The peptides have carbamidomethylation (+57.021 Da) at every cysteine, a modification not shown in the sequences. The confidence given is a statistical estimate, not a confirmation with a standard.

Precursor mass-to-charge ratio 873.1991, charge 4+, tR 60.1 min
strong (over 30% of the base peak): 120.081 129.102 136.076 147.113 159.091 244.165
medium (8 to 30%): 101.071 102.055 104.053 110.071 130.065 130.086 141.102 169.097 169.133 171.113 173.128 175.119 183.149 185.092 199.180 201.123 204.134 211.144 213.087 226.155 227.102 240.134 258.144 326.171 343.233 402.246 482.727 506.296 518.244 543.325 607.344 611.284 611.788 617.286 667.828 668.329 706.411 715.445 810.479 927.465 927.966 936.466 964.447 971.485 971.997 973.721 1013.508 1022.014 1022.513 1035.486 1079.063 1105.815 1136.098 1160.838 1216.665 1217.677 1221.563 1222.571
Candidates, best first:
1) APATEAGHSAAAWLLTAQGSGTHSPLYHFLLEGK - 0.90
Monoisotopic mass: 3488.7477 Da; Error: +5.6 ppm; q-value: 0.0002; Neutral mass: 3488.767 Da; Residues whose order the peaks leave open: A1-P2, T4-A11, A17-S24, P25-H28, F29-E32
Fragment assignments:
147.113  y_1
204.134  y_2
706.411  y_6
1216.665  y_10
971.485  y_18^2
1022.014  y_19^2
169.097  b_2
240.134  b_3
964.447  b_11
482.727  b_11^2
1035.486  b_12
518.244  b_12^2
1221.563  b_13
611.284  b_13^2
667.828  b_14^2
129.102  y_1-H2O
130.086  y_1-NH3
927.465  y_17-NH3^2
1013.508  y_19-NH3^2
141.102  a_2
183.149  int(PL-CO)
185.092  int(SP)
211.144  int(PL)
101.071  immonium Q
102.055  immonium E
110.071  immonium H
120.081  immonium F
136.076  immonium Y
159.091  immonium W
611.788  b_13^2 13C
668.329  b_14^2 13C
1022.513  y_19^2 13C
1222.571  b_13 13C

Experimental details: The proteins were cleaved with trypsin. Acquisition instrument: Q Exactive HF-X.